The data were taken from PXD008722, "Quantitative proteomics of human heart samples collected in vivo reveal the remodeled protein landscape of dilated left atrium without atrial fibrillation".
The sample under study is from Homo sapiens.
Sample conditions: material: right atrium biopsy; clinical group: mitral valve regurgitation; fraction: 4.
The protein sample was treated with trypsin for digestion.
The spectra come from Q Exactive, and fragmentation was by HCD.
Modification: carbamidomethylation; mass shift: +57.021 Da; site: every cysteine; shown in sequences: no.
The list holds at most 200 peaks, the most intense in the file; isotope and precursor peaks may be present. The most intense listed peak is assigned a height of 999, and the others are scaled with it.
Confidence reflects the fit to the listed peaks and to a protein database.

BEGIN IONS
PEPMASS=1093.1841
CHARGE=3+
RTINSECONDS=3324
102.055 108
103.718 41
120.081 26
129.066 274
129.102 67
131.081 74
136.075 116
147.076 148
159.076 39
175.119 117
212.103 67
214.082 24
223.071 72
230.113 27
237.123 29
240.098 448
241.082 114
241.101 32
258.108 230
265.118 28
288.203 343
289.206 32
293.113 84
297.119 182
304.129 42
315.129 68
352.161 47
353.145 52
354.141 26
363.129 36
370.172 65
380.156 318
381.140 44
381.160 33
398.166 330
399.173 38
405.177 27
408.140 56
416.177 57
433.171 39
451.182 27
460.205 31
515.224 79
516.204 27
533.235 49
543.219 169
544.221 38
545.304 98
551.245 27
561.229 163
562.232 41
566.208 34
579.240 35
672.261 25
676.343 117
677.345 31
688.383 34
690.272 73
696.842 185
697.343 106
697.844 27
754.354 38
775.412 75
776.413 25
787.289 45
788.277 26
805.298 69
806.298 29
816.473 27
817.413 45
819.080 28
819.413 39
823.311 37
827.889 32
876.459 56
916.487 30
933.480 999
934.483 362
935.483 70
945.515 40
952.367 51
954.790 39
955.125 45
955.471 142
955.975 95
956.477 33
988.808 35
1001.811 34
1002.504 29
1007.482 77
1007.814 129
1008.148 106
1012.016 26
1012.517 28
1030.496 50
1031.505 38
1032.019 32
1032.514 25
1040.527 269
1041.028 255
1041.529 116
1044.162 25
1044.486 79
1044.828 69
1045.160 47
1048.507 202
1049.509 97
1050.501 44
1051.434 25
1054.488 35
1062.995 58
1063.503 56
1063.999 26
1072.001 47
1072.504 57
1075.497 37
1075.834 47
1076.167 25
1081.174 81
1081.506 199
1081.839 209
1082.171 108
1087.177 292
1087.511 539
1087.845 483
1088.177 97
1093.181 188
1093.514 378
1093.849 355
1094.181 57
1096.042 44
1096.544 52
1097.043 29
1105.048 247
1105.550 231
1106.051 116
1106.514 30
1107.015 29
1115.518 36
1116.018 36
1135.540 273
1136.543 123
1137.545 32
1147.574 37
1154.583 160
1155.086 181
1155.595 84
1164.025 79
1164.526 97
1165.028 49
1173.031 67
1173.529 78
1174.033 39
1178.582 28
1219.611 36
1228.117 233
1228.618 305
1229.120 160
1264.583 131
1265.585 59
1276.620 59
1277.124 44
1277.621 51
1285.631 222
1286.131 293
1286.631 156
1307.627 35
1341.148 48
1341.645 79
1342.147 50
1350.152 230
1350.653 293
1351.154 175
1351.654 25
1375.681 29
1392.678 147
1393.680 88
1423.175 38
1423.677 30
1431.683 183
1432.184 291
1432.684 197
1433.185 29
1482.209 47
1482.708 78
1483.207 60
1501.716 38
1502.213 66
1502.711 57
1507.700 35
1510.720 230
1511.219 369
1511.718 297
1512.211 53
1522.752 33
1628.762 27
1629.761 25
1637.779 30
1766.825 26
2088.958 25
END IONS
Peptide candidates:
1) EQGTYEDFVEGLRVFDKESN(deam)GTVMGAELR (confidence 99%)
Monoisotopic mass: 3276.5245 Da; Intensity explained: 82%; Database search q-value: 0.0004; Protein: Myosin light chain 4 (MYL4, P12829); Organism: Homo sapiens; Precursor neutral mass: 3276.530 Da
Peaks accounted for: 175.119 y1, 288.203 y2, 545.304 y5, 676.343 y6, 775.412 y7, 876.459 y8, 933.480 y9, 1048.507 y10, 1135.540 y11, 1264.583 y12, 1392.678 y13, 696.842 y13^2+, 1507.700 y14, 754.354 y14^2+, 827.889 y15^2+, 955.471 y17^2+, 1012.016 y18^2+, 1040.527 y19^2+, 1105.048 y20^2+, 1154.583 y21^2+, 1228.117 y22^2+, 1285.631 y23^2+, 1350.152 y24^2+, 1431.683 y25^2+, 1482.209 y26^2+, 1510.720 y27^2+, 258.108 b2, 315.129 b3, 416.177 b4, 579.240 b5, 823.311 b7, 1007.482 b17^2+, 1072.001 b18^2+, 1115.518 b19^2+, 1173.031 b20^2+, 1030.496 y10-H2O, 1096.042 y20-H2O^2+, 1219.611 y22-NH3^2+, 1276.620 y23-H2O^2+, 1341.148 y24-H2O^2+, 1423.175 y25-NH3^2+, 1501.716 y27-H2O^2+, 240.098 b2-H2O, 241.082 b2-NH3, 297.119 b3-H2O, 398.166 b4-H2O, 561.229 b5-H2O, 690.272 b6-H2O, 805.298 b7-H2O, 952.367 b8-H2O, 1051.434 b9-H2O, 1062.995 b18-H2O^2+, 1106.514 b19-H2O^2+, 1164.025 b20-H2O^2+, 102.055 a1, 230.113 a2, 551.245 a5, 1087.177 precursor-H2O^3+, 1093.181 precursor^3+, 129.066 internal GA, 131.081 internal GT-CO, 159.076 internal GT, 237.123 internal TY-CO, 265.118 internal TY, 293.113 internal YE, 408.140 internal YED, 451.182 internal GTYE, 460.205 internal DKES, 120.081 F immonium, 136.075 Y immonium, 241.101 b2-H2O 13C, 289.206 y2 13C, 399.173 b4-H2O 13C, 562.232 b5-H2O 13C, 677.345 y6 13C, 697.343 y13^2+ 13C, 697.844 y13^2+ 13C2, 776.413 y7 13C, 806.298 b7-H2O 13C, 934.483 y9 13C, 935.483 y9 13C2, 955.975 y17^2+ 13C, 956.477 y17^2+ 13C2, 1012.517 y18^2+ 13C, 1031.505 y10-H2O 13C, 1032.514 y10-H2O 13C2, 1041.028 y19^2+ 13C, 1041.529 y19^2+ 13C2, 1049.509 y10 13C, 1063.503 b18-H2O^2+ 13C, 1063.999 b18-H2O^2+ 13C2, 1072.504 b18^2+ 13C, 1087.511 precursor-H2O^3+ 13C, 1087.845 precursor-H2O^3+ 13C2, 1088.177 precursor-H2O^3+ 13C3, 1093.514 precursor^3+ 13C, 1093.849 precursor^3+ 13C2, 1094.181 precursor^3+ 13C3, 1096.544 y20-H2O^2+ 13C, 1097.043 y20-H2O^2+ 13C2, 1105.550 y20^2+ 13C, 1106.051 y20^2+ 13C2, 1107.015 b19-H2O^2+ 13C, 1116.018 b19^2+ 13C, 1136.543 y11 13C, 1137.545 y11 13C2, 1155.086 y21^2+ 13C, 1155.595 y21^2+ 13C2, 1164.526 b20-H2O^2+ 13C, 1165.028 b20-H2O^2+ 13C2, 1173.529 b20^2+ 13C, 1174.033 b20^2+ 13C2, 1228.618 y22^2+ 13C, 1229.120 y22^2+ 13C2, 1265.585 y12 13C, 1277.124 y23-H2O^2+ 13C, 1277.621 y23-H2O^2+ 13C2, 1286.131 y23^2+ 13C, 1286.631 y23^2+ 13C2, 1341.645 y24-H2O^2+ 13C, 1342.147 y24-H2O^2+ 13C2, 1350.653 y24^2+ 13C, 1351.154 y24^2+ 13C2, 1351.654 y24^2+ 13C3, 1393.680 y13 13C, 1423.677 y25-NH3^2+ 13C, 1432.184 y25^2+ 13C, 1432.684 y25^2+ 13C2, 1433.185 y25^2+ 13C3, 1482.708 y26^2+ 13C, 1483.207 y26^2+ 13C2, 1502.213 y27-H2O^2+ 13C, 1502.711 y27-H2O^2+ 13C2, 1511.219 y27^2+ 13C, 1511.718 y27^2+ 13C2, 1512.211 y27^2+ 13C3